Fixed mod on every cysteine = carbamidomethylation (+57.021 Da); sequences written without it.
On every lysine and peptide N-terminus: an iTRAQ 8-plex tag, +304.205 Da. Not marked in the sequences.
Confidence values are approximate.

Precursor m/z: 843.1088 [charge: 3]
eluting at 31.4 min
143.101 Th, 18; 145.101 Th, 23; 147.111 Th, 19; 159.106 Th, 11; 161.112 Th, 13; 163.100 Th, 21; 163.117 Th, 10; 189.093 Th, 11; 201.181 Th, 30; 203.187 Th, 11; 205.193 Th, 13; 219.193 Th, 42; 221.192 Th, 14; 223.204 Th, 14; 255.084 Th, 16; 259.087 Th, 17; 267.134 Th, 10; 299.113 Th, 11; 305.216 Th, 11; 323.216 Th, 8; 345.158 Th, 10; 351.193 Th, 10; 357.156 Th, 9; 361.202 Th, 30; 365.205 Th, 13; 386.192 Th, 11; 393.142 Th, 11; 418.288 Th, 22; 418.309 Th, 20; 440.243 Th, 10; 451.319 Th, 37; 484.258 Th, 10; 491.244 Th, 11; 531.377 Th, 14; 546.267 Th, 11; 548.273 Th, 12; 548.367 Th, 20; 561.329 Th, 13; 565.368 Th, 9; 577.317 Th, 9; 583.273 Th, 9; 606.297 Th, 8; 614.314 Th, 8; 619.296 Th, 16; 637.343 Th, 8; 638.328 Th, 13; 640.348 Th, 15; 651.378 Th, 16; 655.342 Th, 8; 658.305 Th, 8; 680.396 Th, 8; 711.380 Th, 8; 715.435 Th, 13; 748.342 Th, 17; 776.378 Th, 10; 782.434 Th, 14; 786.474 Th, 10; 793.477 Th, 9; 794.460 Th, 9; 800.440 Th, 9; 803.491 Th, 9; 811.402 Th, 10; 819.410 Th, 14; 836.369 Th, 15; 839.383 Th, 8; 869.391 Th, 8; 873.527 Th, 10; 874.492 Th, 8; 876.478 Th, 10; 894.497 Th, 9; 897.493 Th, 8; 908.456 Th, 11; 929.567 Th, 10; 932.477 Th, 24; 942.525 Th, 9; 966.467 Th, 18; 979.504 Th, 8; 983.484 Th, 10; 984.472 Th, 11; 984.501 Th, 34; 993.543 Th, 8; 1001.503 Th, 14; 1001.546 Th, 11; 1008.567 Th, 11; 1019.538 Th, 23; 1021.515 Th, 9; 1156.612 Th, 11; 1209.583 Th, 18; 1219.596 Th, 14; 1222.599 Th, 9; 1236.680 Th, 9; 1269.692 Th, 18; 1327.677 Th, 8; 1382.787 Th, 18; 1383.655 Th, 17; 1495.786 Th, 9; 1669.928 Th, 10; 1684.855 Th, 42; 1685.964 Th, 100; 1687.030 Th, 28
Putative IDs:
#1 STFAADSPAGVSISLAEAGQTSR (highly likely, 90%)
Elemental formula: C100[13C]7H175N30[15N]O39; Monoisotopic mass: 2526.2869 Da; Mass error: +7.0 ppm; Cleavages seen: 7 of 22; Order not shown by the fragments: S1-F3, D6-S7, P8-G10, V11-S14, A16-A18, G19-R23
Peaks accounted for:
548.27 → y5
640.35 → b3
782.43 → b5
819.41 → y8
932.48 → y9
966.47 → b7-H2O
984.50 → b7
1001.50 → y10-H2O
1209.58 → b10

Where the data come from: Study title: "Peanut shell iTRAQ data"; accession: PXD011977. The sample derives from Arachis hypogaea. Recorded for this sample: run type: fraction series; material: shell; extract: high-pH reversed-phase peptide fraction; itraq channels: mixed treatment conditions. The enzyme used for digestion was trypsin. Mass spectrometer: TripleTOF 5600.